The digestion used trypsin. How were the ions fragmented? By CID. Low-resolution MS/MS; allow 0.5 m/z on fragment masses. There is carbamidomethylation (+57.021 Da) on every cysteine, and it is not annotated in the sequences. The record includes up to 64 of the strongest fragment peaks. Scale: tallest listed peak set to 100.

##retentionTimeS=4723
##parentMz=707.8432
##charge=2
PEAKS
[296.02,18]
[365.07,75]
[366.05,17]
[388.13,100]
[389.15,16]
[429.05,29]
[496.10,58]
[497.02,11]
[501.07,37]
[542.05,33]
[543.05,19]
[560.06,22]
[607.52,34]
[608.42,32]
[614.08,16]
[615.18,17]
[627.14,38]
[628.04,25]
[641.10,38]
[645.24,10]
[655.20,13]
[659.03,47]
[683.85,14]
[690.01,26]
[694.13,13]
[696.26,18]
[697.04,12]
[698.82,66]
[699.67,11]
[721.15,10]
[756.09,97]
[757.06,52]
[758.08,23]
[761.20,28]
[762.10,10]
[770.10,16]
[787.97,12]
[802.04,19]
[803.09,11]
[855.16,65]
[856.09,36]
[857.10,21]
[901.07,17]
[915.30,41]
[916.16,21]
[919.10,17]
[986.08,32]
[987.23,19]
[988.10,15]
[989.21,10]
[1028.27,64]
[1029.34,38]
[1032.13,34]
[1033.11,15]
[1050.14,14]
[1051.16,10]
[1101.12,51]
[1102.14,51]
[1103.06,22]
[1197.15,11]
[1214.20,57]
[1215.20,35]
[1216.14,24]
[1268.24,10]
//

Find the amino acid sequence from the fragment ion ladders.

Charge 2+ and m/z 707.8432 put the neutral mass of the precursor at 1413.672 Da.

y series, read from the C-terminus, beginning at water plus a proton (19.018):
y? 365.07: +346.05 = a gap that may be C(+57.02) + W (this step gives no order)
y? 496.10: +131.03 = M
y? 627.14: +131.04 = M
y? 756.09: +128.95 = E
y? 855.16: +99.07 = V
y? 986.08: +130.92 = M
y? 1101.12: +115.04 = D
y? 1214.20: +113.08 = L/I
From the last y ion to the intact peptide (MH+): 200.48 = a gap that may be A + E, or L/I + S, or T + V (this step gives no order)

The b-ion series, read from the N-terminus, with a start of 1.007 (one proton):
b? 429.05: +428.04 = a gap that this step does not resolve
b? 560.06: +131.01 = M
b? 659.03: +98.97 = V
b? 787.97: +128.94 = E
b? 919.10: +131.13 = M
b? 1050.14: +131.04 = M
b? 1268.24: +218.10 = a gap that may be A + F, or A + M(+15.99), or M + S (this step gives no order)
Between the last b ion and the whole peptide (MH+ - H2O): 128.43 = K/Q

Reading, N- to C-terminus: <200.48>LDMVEMM<218.10>(K/Q) (unresolved stretches are given as masses). Read L as L or I.

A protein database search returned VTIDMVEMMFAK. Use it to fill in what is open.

The gap of 200.48 is VT, calculated 200.116.
The gap of 218.10 is FA, calculated 218.106.
Total: 1413.671 Da calculated, 1413.672 Da from the precursor.

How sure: 99%
Peak annotations: 296.02 b3-H2O, 365.07 y3, 366.05 y3 iso1, 429.05 b4, 496.10 y4, 497.02 y4 iso1, 542.05 b5-H2O, 560.06 b5, 607.52 y10^2, 627.14 y5, 641.10 b6-H2O, 659.03 b6, 698.82 precursor-H2O^2, 756.09 y6, 757.06 y6 iso1, 770.10 b7-H2O, 787.97 b7, 855.16 y7, 856.09 y7 iso1, 901.07 b8-H2O, 919.10 b8, 986.08 y8, 987.23 y8 iso1, 1050.14 b9, 1051.16 b9 iso1, 1101.12 y9, 1214.20 y10, 1215.20 y10 iso1, 1268.24 b11